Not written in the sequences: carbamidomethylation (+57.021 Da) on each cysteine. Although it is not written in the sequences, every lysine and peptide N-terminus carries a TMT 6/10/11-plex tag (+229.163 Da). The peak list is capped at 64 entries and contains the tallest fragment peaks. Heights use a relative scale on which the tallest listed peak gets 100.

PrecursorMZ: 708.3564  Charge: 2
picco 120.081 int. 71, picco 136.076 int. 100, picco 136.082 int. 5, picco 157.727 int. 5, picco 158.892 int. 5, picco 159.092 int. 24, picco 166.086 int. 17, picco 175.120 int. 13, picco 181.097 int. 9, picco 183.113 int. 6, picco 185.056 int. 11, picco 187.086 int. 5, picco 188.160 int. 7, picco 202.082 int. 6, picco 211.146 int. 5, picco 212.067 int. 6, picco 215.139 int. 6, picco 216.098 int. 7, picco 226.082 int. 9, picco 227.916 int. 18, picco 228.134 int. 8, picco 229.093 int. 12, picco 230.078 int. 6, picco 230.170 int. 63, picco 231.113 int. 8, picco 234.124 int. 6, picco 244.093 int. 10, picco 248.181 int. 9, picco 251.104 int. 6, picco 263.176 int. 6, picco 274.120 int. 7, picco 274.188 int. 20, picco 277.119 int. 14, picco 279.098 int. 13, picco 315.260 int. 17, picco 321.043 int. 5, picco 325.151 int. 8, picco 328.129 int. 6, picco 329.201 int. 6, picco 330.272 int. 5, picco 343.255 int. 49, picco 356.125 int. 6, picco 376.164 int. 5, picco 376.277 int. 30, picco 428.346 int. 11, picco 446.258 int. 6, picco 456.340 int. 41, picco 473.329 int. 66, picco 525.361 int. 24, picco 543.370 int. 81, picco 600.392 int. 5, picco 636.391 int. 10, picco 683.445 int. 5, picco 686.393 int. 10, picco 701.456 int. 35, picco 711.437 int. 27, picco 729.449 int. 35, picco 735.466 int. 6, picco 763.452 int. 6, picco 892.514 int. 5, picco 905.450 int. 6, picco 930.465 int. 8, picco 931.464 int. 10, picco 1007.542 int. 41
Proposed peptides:
* LISWYDNEF (prob. 0.99)
Formula: C65[13C]4H95N12[15N]O19
Matched intensity: 66%
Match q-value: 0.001
Organism: Homo sapiens
Measured neutral mass: 1414.698 Da
Cleavage: one end was not made by the enzyme
Residues the ladder does not order: N7-E8
Explained peaks:
166.086 → y1 +F
343.255 → b1 +L
456.340 → b2 +I
543.370 → b3 +S
729.449 → b4 +W
892.514 → b5 +Y
1007.542 → b6 +D
277.119 → y2-18
525.361 → b3-18
711.437 → b4-18
315.260 → a1
428.346 → a2
701.456 → a4
202.082 → internal DN-28
216.098 → internal NE-28
226.082 → internal NE-18
230.078 → internal DN
244.093 → internal NE
251.104 → internal YD-28
274.120 → internal SW
279.098 → internal YD
120.081 → imm F
136.076 → imm Y
159.092 → imm W
230.170 → whole tag

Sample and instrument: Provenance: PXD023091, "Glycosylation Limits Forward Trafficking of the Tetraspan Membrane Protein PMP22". Sample origin: Homo sapiens. Conditions of this sample: strain: HEK293; material: cell lysate; treatment: anti-myc co-immunoprecipitation (PMP22 bait); extract: anti-myc immunoprecipitate; method: TMT 6-plex, MudPIT LC-MS/MS. Digested with trypsin. The peptide ions were fragmented by HCD.